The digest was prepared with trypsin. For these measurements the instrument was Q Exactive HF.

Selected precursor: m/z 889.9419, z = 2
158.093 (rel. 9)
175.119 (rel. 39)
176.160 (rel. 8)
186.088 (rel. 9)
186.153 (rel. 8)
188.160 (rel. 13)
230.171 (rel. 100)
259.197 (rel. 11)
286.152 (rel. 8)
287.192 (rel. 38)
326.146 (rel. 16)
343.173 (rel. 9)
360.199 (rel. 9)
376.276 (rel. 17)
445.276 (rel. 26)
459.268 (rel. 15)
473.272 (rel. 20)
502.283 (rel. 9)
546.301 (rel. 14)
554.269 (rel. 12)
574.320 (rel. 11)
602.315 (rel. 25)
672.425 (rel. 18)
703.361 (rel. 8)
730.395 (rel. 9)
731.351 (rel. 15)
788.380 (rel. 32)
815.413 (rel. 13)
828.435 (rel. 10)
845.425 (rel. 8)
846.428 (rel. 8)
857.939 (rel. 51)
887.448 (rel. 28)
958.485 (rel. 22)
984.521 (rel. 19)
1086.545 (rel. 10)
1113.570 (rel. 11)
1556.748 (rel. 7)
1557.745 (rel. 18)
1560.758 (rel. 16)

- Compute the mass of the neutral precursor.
  The expression (m/z − 1.00728) × 2 evaluates to 1777.869 Da.

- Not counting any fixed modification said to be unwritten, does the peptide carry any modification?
  Yes. Mods: a TMT 6/10/11-plex tag on the N-terminus and oxidation on M9.

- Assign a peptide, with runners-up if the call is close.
  1. [+229.1629]-GWEEGVAQM[+15.9949]SVGQR (prob. 99%)

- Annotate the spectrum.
  y1 +R 175.119, y3 +GQ 360.199, y4 +V 459.268, y5 +S 546.301, b1 +[+229.1629]-G 287.192, b2 +W 473.272, b3 +E 602.315, b4 +E 731.351, b5 +G 788.380, b6 +V 887.448, b7 +A 958.485, b8 +Q 1086.545, y1-NH3 158.093, y2-NH3 286.152, y3-NH3 343.173, y8-CH4SO 828.435, y10-CH4SO 984.521, y11-CH4SO 1113.570, a1 259.197, a2 445.276, a3 574.320, a4 703.361, precursor-CH4SO^2 857.939, int(GQ) 186.088, cleaved tag 230.171